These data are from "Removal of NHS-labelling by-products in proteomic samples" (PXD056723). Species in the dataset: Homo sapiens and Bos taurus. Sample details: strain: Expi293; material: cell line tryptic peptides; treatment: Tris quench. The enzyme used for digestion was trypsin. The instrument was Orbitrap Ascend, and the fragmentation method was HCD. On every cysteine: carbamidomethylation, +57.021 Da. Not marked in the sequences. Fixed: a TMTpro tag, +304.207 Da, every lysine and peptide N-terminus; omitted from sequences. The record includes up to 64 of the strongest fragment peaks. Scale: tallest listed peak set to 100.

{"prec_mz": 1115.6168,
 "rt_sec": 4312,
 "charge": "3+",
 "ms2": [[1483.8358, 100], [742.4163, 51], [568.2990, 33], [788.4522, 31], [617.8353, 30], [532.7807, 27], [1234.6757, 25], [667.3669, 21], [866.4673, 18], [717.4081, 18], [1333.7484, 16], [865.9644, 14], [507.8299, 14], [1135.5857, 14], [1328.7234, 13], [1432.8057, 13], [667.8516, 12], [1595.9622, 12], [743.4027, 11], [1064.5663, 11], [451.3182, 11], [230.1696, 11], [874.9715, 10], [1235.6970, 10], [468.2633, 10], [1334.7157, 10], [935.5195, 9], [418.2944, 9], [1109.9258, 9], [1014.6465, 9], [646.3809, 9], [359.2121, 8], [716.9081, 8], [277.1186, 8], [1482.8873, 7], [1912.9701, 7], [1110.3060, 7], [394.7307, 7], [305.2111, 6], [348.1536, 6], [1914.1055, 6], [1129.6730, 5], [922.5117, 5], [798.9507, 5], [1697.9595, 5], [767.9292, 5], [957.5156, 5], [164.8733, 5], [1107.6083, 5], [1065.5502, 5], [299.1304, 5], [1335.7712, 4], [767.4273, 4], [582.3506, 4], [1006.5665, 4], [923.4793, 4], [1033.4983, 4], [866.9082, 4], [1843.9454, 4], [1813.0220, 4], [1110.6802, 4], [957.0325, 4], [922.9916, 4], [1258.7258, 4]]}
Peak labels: y1 at 451.3182, y2 at 582.3506, y3 at 1014.6465, y3^2 at 507.8299, y4 at 1129.6730, y5 at 1258.7258, y7 at 1483.8358, y7^2 at 742.4163, y8^2 at 798.9507, y9 at 1697.9595, y11^2 at 957.0325, y12^2 at 1006.5665, b1 at 418.2944, b3 at 646.3809, b4 at 717.4081, b5 at 788.4522, b6 at 935.5195, b7 at 1064.5663, b8 at 1135.5857, b9 at 1234.6757, b10 at 1333.7484, b11 at 1432.8057, a8 at 1107.6083, p-NH3^3 at 1109.9258, internal FE at 277.1186, internal AFE at 348.1536, tag ion at 305.2111
Best candidate: INNAAFEAVVVTNTIPQEDKMK (confidence 99%)
Elemental formula: C130[13C]21H249N31[15N]6O44S
Error: -10.3 ppm
Share of listed intensity explained: 53%
Cleavages seen: 18 of 21
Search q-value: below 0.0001
Observed mass: 3343.829 Da
Order not shown by the fragments: T12-N13, P16-Q17